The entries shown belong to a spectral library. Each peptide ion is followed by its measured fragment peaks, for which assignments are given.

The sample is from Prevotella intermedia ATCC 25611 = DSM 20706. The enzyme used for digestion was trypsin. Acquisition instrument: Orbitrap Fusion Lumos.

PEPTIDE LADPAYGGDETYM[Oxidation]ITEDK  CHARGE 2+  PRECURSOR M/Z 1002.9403
	<mz>129.10</mz><i>0.172</i> y1-H2O
	<mz>136.08</mz><i>0.238</i> immonium Y
	<mz>141.10</mz><i>0.530</i> internal-PA-CO
	<mz>147.11</mz><i>0.156</i> y1
	<mz>157.13</mz><i>0.216</i> a2
	<mz>169.10</mz><i>1.000</i> internal-PA
	<mz>178.25</mz><i>0.127</i>
	<mz>185.09</mz><i>0.158</i> internal-DP-CO
	<mz>185.13</mz><i>0.220</i> b2
	<mz>186.12</mz><i>0.122</i>
	<mz>207.11</mz><i>0.094</i>
	<mz>213.09</mz><i>0.313</i> internal-DP
	<mz>249.16</mz><i>0.101</i>
	<mz>262.14</mz><i>0.330</i> y2
	<mz>266.11</mz><i>0.129</i>
	<mz>270.18</mz><i>0.149</i>
	<mz>277.15</mz><i>0.105</i>
	<mz>284.12</mz><i>0.842</i> internal-ADP
	<mz>300.16</mz><i>0.518</i> b3
	<mz>305.18</mz><i>0.136</i>
	<mz>312.12</mz><i>0.094</i>
	<mz>326.17</mz><i>0.116</i>
	<mz>332.16</mz><i>0.473</i> internal-PAY
	<mz>355.16</mz><i>0.115</i> internal-ADPA
	<mz>373.17</mz><i>0.218</i> y3-H2O
	<mz>383.26</mz><i>0.084</i>
	<mz>391.18</mz><i>0.235</i> y3
	<mz>393.14</mz><i>0.094</i> internal-YGGD
	<mz>397.21</mz><i>0.158</i> b4
	<mz>427.67</mz><i>0.095</i>
	<mz>450.23</mz><i>0.128</i> b5-H2O
	<mz>468.25</mz><i>0.297</i> b5
	<mz>492.23</mz><i>0.857</i> y4
	<mz>505.22</mz><i>0.110</i>
	<mz>505.26</mz><i>0.089</i>
	<mz>515.23</mz><i>0.088</i>
	<mz>561.23</mz><i>0.225</i> internal-PAYGGD
	<mz>605.31</mz><i>0.466</i> y5
	<mz>620.29</mz><i>0.152</i>
	<mz>631.31</mz><i>0.243</i> b6
	<mz>688.35</mz><i>0.370</i> y6-CH4SO
	<mz>733.37</mz><i>0.086</i>
	<mz>752.35</mz><i>0.284</i> y6
	<mz>821.37</mz><i>0.150</i> y15-CH4SO++
	<mz>851.42</mz><i>0.207</i> y7-CH4SO
	<mz>853.37</mz><i>0.166</i> y15++
	<mz>853.87</mz><i>0.202</i> y15++ isotope
	<mz>915.41</mz><i>0.217</i> y7
	<mz>952.46</mz><i>0.174</i> y8-CH4SO
	<mz>1016.46</mz><i>0.140</i> y8
	<mz>1037.42</mz><i>0.120</i>
	<mz>1081.51</mz><i>0.135</i> y9-CH4SO
	<mz>1101.42</mz><i>0.090</i>
	<mz>1196.53</mz><i>0.189</i> y10-CH4SO
	<mz>1253.55</mz><i>0.290</i> y11-CH4SO
	<mz>1292.56</mz><i>0.175</i>
	<mz>1310.57</mz><i>0.920</i> y12-CH4SO
	<mz>1317.56</mz><i>0.229</i> y11
	<mz>1356.57</mz><i>0.124</i> y12-H2O
	<mz>1374.57</mz><i>0.944</i> y12
	<mz>1473.64</mz><i>0.410</i> y13-CH4SO
	<mz>1537.64</mz><i>0.522</i> y13
	<mz>1544.67</mz><i>0.170</i> y14-CH4SO
	<mz>1641.72</mz><i>0.161</i> y15-CH4SO
Conf.: very high